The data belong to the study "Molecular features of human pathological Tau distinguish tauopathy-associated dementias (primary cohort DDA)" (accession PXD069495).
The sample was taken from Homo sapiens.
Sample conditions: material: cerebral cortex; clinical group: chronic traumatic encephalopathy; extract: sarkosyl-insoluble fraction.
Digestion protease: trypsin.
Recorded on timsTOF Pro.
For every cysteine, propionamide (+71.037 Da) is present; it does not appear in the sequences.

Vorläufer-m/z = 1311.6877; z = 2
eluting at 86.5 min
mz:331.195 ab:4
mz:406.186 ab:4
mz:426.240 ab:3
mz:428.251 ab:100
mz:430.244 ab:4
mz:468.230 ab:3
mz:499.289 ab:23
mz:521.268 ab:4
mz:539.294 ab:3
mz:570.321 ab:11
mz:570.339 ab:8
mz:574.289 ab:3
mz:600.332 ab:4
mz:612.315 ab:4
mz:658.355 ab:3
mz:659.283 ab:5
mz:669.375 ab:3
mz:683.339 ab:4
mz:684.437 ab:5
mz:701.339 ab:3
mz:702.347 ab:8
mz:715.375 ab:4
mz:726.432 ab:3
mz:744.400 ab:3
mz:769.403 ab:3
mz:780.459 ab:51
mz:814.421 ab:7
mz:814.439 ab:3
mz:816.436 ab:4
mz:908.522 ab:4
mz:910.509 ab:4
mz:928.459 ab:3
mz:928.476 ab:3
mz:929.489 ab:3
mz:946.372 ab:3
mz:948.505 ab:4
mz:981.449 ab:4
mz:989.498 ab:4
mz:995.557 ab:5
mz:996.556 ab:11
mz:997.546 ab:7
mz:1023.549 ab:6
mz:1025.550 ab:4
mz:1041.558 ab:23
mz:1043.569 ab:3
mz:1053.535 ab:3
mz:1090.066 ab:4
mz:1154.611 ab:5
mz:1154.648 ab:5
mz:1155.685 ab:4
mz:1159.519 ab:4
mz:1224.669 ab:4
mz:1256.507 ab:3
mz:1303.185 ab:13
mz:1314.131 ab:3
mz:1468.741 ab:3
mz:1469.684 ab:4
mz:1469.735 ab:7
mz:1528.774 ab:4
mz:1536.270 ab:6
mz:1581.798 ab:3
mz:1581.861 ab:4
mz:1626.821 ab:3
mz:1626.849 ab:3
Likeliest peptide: VASSVEQLNIIEDEVSQ(deam)PLAAPPSK
Confidence: 0.35
Alternatives: VASSVEQLNIIEDEVSQPLAAPPSK via the M+1 peak, probability 0.20
Either deamidation, or the instrument picked a heavier isotope.
Peaks accounted for, taking the likeliest candidate:
ion	m/z
y3	331.20
b5-H2O	426.24
y4	428.25
y5	499.29
y6	570.32
b7-H2O	683.34
b7	701.34
y8	780.46
b8	814.44
b9	928.48
y10	996.56
b10-H2O	1023.55
y19^2	1025.55
b10	1041.56
y20^2	1090.07
b11	1154.65
y12	1224.67
prec-NH3^2	1303.19
y14	1468.74
y15	1581.80
b15	1626.82